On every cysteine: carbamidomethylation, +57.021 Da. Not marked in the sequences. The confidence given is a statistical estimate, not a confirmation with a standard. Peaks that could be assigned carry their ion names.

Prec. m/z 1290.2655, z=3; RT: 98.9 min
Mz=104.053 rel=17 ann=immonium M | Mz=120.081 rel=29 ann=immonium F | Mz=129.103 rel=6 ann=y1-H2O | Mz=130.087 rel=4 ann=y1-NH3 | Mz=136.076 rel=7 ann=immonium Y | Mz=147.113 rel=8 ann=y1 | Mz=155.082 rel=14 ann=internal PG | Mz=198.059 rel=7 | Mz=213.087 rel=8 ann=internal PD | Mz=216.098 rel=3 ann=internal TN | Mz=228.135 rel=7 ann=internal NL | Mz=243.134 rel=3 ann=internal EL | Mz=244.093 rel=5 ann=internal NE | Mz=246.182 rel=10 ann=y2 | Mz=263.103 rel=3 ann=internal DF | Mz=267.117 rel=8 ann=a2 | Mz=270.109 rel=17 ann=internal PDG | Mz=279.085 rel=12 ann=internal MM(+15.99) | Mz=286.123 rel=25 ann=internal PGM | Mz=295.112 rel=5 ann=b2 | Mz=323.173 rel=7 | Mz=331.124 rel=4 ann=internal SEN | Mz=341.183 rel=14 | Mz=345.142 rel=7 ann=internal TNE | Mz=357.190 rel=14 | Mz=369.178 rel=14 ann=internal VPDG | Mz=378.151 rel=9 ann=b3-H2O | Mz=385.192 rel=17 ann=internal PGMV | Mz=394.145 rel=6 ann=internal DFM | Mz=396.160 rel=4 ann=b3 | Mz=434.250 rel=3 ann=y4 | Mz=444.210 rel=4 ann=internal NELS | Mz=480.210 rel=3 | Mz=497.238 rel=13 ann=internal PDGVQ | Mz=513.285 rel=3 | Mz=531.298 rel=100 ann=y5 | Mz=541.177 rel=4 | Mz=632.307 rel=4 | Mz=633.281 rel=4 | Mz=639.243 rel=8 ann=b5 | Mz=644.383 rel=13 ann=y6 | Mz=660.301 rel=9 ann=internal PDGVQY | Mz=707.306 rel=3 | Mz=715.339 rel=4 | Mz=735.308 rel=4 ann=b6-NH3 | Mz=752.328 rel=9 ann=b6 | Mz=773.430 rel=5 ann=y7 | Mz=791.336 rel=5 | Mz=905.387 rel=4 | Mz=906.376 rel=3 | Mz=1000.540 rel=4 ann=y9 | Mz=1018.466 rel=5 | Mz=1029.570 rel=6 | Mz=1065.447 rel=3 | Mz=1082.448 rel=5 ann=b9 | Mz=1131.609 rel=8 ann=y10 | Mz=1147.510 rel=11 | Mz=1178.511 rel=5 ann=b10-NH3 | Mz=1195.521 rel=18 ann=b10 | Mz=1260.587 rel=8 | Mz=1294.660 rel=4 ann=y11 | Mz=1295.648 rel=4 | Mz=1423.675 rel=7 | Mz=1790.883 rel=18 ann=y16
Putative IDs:
1) MYTNELSENLIDFMMM(+15.99)VPDGVQYMNLEIPGMVK, 40%
2) MYTNELSENLIDFMM(+15.99)MVPDGVQYMNLEIPGMVK, 30%
3) MYTNELSENLIDFM(+15.99)MMVPDGVQYMNLEIPGMVK, 25%
The fragments leave the site open.
Measured neutral mass: 3867.775 Da

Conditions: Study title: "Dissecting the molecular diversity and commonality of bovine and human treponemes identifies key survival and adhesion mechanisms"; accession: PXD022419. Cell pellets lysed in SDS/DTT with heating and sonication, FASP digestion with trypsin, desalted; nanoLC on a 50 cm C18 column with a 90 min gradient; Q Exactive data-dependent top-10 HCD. Recorded for this sample: material: cell pellet. Protein digestion was performed with trypsin. Instrument of acquisition: Q Exactive.